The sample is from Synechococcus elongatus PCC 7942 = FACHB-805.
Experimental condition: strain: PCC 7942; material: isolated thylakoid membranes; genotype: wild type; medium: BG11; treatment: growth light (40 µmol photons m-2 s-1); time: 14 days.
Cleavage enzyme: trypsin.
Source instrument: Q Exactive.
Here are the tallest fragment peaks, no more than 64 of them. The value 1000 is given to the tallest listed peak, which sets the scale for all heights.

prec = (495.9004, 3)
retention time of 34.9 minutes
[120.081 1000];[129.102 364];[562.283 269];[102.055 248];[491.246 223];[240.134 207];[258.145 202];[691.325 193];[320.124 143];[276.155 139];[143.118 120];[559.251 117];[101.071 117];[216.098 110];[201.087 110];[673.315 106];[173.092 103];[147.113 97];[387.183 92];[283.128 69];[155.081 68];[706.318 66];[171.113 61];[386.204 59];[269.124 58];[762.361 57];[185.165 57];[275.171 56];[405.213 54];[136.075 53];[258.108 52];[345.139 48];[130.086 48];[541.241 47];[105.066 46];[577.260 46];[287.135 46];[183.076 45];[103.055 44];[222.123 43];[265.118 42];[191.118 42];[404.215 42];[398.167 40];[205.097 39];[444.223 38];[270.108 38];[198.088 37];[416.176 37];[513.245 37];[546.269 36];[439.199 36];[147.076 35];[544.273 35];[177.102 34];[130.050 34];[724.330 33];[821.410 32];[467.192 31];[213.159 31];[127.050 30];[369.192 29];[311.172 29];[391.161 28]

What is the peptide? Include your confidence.
EKFGDFAEASQEK, probability 0.99

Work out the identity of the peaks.
m/z 120.081: F immonium
m/z 129.102: y1-H2O
m/z 562.283: y5
m/z 102.055: a1
m/z 491.246: y4
m/z 240.134: b2-H2O
m/z 258.145: b2
m/z 691.325: y6
m/z 320.124: internal FGD
m/z 276.155: y2
m/z 559.251: b5-H2O
m/z 101.071: Q immonium
m/z 216.098: internal SQ
m/z 201.087: internal AE
m/z 673.315: y6-H2O
m/z 173.092: internal AE-CO
m/z 147.113: y1
m/z 387.183: y3-NH3
m/z 706.318: b6-H2O
m/z 386.204: y3-H2O
m/z 269.124: internal ASQ-H2O
m/z 762.361: y7
m/z 405.213: b3
m/z 258.108: internal QE
m/z 345.139: internal SQE
m/z 130.086: y1-NH3
m/z 541.241: y10++
m/z 577.260: b5
m/z 287.135: internal ASQ
m/z 183.076: internal AE-H2O
m/z 404.215: y3
m/z 205.097: internal FG
m/z 444.223: b4-H2O
m/z 198.088: internal SQ-H2O
m/z 416.176: internal EASQ
m/z 544.273: y5-H2O
m/z 177.102: internal FG-CO
m/z 724.330: b6
m/z 467.192: internal FGDF
m/z 391.161: internal GDFA

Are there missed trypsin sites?
1, on the C-terminal side of K2.